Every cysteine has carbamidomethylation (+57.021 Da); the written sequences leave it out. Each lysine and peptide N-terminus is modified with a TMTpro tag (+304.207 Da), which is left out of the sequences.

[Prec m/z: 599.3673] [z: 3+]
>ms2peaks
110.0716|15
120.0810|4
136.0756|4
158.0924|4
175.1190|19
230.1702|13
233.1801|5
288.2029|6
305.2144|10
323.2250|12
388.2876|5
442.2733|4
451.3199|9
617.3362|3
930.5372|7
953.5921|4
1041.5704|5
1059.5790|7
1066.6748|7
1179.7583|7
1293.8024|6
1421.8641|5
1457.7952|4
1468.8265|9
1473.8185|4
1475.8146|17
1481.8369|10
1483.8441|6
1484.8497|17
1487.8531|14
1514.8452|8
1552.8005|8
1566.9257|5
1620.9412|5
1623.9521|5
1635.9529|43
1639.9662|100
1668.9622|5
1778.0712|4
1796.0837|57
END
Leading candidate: KESLINQLSR
P(correct): 99%
Other candidates: none
Formula: C66[13C]14H140N18[15N]4O23
Precursor mass error: -0.7 ppm
Bond coverage: 8 of 9
Precursor neutral mass: 1795.080 Da
Termini: one end was not made by the enzyme
Fragment ions: 158.0924 = y1-17, 175.1190 = y1, 305.2144 = tag ion, 617.3362 = y5, 930.5372 = y8, 953.5921 = b3, 1041.5704 = y9-18, 1059.5790 = y9, 1066.6748 = b4, 1179.7583 = b5, 1293.8024 = b6, 1421.8641 = b7, 1796.0837 = precursor

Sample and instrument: Sample source (organism): Python bivittatus. Sample conditions: material: heart ventricle tissue; mixed: pooled feeding timepoints (TMT multiplex). Proteins were subjected to digestion with trypsin. Mass spectrometer: Q Exactive HF-X. Charge deconvolution was applied to those fragments whose charge was readable.